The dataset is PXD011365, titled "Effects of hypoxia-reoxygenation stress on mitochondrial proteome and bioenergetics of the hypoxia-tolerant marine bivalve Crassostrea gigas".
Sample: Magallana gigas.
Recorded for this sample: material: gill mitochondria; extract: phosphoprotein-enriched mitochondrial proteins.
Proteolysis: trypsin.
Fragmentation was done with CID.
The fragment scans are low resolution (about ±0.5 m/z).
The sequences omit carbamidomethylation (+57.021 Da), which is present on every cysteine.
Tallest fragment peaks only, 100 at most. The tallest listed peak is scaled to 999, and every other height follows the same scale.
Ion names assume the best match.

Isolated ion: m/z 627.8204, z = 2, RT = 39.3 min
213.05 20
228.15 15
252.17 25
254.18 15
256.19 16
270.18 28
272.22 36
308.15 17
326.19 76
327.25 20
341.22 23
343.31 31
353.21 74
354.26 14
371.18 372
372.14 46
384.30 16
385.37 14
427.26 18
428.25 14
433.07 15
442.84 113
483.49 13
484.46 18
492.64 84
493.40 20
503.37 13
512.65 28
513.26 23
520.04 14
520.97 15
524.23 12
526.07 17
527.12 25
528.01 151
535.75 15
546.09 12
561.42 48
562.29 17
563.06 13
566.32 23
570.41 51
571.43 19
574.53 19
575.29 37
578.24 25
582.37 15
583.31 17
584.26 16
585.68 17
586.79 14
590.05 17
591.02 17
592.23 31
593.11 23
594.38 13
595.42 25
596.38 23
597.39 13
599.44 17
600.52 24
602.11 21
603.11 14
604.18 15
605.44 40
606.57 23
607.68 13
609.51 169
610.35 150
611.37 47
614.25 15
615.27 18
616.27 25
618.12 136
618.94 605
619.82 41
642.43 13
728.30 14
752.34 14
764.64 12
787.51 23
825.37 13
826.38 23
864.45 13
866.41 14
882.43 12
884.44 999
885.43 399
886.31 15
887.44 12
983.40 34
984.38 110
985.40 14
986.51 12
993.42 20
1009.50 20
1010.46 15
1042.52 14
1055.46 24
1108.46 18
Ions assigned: {"b3-H2O": 252.17, "b3": 270.18, "a4": 343.31, "b4-H2O": 353.21, "b4-H2O M+1": 354.26, "b4": 371.18, "b4 M+1": 372.14, "y9++": 442.84, "y12++": 570.41, "parent-H2O++": 618.94, "y8": 787.51, "y9": 884.44, "y9 M+1": 885.43}
Candidate sequences:
1) DPGTPGGAVQEVK [very high, 99%]
PTMs: none
Elemental formula: C53H87N15O20
Backbone bonds with an ion: 4 of 12
Measured neutral mass: 1253.626 Da